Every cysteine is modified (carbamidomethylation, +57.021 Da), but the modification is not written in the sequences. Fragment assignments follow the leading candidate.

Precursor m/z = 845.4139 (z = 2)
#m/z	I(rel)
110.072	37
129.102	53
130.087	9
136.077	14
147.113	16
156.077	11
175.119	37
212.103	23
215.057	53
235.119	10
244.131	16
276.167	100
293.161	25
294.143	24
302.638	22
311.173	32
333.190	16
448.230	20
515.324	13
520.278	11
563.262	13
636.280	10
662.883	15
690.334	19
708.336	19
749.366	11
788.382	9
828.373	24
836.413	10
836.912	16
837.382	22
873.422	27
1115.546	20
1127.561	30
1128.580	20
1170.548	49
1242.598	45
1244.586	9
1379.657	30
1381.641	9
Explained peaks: 175.119 is y(1), 333.190 is y(3), 708.336 is y(6), 837.382 is y(7), 1170.548 is y(10), 244.131 is b(2), 520.278 is b(4), 1242.598 is b(10), 690.334 is y(6)-H2O, 749.366 is b(13)-H2O^2+, 836.413 is precursor-H2O^2+, 836.912 is precursor-NH3^2+, 110.072 is imm. H, 136.077 is imm. Y
Call: KDLYPHVEPYDTGR
Conf.: 90%
Theoretical neutral mass: 1688.8158 Da; Mass error: -1.5 ppm; Matched intensity: 34%

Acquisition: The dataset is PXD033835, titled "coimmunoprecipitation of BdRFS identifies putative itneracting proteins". Sample organism: Brachypodium distachyon. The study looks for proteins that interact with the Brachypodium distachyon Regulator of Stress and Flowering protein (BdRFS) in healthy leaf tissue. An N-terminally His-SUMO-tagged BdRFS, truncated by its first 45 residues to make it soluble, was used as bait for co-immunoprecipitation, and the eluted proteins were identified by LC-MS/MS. Sample details: material: leaf; health: healthy; extract: co-immunoprecipitation eluate, in-gel trypsin digest. The protein sample was treated with trypsin for digestion. MS2 spectra: HCD, acquired on Q Exactive HF.